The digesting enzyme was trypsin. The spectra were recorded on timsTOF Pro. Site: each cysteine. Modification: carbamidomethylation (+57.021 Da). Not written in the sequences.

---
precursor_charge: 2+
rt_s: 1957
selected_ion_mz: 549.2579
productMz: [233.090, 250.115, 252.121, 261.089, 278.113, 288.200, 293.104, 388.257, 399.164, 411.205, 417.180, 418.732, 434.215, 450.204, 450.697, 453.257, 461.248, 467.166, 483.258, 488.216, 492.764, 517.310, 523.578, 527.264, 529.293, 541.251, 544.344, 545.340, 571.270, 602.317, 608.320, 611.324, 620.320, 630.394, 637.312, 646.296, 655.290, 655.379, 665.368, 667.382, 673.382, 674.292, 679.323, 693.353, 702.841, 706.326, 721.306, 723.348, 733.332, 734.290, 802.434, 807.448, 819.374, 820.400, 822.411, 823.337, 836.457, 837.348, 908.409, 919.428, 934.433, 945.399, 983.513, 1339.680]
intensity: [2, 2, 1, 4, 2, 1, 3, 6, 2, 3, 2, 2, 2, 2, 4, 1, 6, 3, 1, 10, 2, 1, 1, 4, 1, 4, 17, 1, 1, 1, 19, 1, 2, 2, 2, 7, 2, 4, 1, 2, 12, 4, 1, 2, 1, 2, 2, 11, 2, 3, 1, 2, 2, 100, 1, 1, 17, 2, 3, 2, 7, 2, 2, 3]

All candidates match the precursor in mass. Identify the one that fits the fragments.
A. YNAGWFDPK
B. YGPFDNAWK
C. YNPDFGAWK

Chosen: C (YNPDFGAWK). b and y ions matched: 3 for A, 1 for B and 6 for C.

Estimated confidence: almost certain
Peak labels:
- 820.400: y(7)+
- 608.320: y(5)+
- 723.348: y(6)+
- 488.216: internal-PDFGA
- 934.433: y(8)+
- 461.248: y(4)+
- 261.089: b(2)-NH3+
- 674.292: internal-PDFGAW
- 278.113: b(2)+
- 417.180: internal-PDFG
- 250.115: a(2)+
- 706.326: y(6)-NH3+
Probably co-isolated: GGFYEGVGALK/2 at m/z 549.28, with y(4)+ 388.257, y(6)+ 544.344, y(8)+ 836.457, y(9)+ 983.513